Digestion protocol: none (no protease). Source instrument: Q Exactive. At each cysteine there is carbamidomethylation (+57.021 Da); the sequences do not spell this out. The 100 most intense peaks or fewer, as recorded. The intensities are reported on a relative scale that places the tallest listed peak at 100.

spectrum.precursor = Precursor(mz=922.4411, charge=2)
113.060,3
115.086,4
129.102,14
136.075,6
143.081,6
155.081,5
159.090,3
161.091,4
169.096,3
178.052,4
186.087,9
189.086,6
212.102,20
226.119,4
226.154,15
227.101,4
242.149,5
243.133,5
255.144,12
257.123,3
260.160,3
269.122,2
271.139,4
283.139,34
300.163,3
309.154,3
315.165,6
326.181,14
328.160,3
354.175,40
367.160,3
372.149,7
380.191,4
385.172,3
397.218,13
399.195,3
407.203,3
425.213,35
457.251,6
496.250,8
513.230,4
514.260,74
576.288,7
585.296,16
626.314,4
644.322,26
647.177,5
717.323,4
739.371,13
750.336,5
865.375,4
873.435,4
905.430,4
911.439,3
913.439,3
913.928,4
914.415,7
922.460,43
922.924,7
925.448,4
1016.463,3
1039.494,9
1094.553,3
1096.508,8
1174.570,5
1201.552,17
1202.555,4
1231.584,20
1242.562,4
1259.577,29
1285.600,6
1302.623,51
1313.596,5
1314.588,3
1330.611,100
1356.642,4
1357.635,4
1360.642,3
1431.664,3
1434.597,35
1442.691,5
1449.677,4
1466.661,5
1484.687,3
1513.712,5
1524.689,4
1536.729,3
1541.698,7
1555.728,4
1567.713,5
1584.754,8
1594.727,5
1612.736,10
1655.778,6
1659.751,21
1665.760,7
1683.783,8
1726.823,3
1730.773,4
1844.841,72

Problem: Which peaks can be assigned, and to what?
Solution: y2 +AA 161.091; y7 514.260; y8 +A 585.296; b3 +GAP 226.119; b7 739.371; b8 +W 925.448; b9 +N 1039.494; b10 +G 1096.508; b11 +Y 1259.577; b12 +A 1330.611; b14 +PG 1484.687; b15 +G 1541.698; b16 +A 1612.736; b17 +A 1683.783; y2-H2O 143.081; b12-NH3 1313.596; b15-NH3 1524.689; b16-H2O 1594.727; b17-H2O 1665.760; a11 1231.584; a12 1302.623; a15 1513.712; a16 1584.754; a17 1655.778; precursor-H2O^2 913.439; precursor-NH3^2 913.928; internal GGA 186.087; internal PGG 212.102; internal GGAA 257.123; internal GAAA 271.139; internal APGG 283.139; internal PGGAA 354.175; internal PGGAAA 425.213; Y immonium 136.075; W immonium 159.090; b12-NH3 13C 1314.588

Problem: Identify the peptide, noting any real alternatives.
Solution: {"GAPLREDWNGYAPGGAAAA": "very strong"}

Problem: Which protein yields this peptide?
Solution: Homeobox protein CDX-2 (Cdx2, P43241), residues 70 to 88.

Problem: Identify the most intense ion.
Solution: The identity of the m/z 1330.611 peak is b12: the first 12 residues (GAPLREDWNGYA), charge 1+.